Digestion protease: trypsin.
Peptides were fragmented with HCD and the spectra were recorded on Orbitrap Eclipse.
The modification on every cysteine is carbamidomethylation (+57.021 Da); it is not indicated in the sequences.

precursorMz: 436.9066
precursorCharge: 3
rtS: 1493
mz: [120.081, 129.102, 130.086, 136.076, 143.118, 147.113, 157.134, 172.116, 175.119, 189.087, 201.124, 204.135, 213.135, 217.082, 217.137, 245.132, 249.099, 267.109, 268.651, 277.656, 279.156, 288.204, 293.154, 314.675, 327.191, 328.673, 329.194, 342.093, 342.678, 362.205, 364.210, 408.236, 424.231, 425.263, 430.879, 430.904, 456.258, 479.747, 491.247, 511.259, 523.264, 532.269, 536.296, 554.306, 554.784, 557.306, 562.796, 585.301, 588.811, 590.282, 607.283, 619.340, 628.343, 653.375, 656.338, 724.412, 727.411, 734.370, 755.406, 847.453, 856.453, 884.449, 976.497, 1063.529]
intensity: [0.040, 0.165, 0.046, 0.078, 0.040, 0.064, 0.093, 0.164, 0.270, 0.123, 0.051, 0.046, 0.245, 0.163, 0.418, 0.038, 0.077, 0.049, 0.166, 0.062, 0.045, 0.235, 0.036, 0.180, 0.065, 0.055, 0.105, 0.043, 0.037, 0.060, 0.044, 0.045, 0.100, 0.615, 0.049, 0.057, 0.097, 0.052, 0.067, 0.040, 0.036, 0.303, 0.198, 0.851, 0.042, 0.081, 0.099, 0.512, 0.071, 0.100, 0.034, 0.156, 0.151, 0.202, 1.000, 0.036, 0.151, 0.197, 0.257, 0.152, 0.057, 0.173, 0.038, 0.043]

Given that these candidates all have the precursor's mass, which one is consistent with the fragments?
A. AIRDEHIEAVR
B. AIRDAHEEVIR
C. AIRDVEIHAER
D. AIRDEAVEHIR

The answer is D.

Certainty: 99%
Ion assignments: 656.338 is b6, 554.306 is y4, 425.263 is y3, 585.301 is b5, 175.119 is y1, 755.406 is b7, 213.135 is y3++, 288.204 is y2, 653.375 is y5, 536.296 is y4-H2O, 884.449 is b8, 268.651 is y4-H2O++, 619.340 is y10++, 628.343 is a6, 727.411 is a7, 562.796 is y9++, 456.258 is b4, 157.134 is a2, 557.306 is a5, 249.099 is int. EH-H2O, 327.191 is y5++, 277.656 is y4++, 856.453 is a8, 430.904 is precursor-H2O+++, 328.673 is b6++, 267.109 is int. EH, 408.236 is y3-NH3, 511.259 is b9++, 293.154 is b5++, 724.412 is y6
Looks chimeric with: MISEIDKEGTGK (3+, m/z 436.56): 147.113 is y1, 204.135 is y2, 245.132 is b2, 362.205 is y4, 491.247 is y5, 734.370 is y7, 847.453 is y8, 976.497 is y9, 1063.529 is y10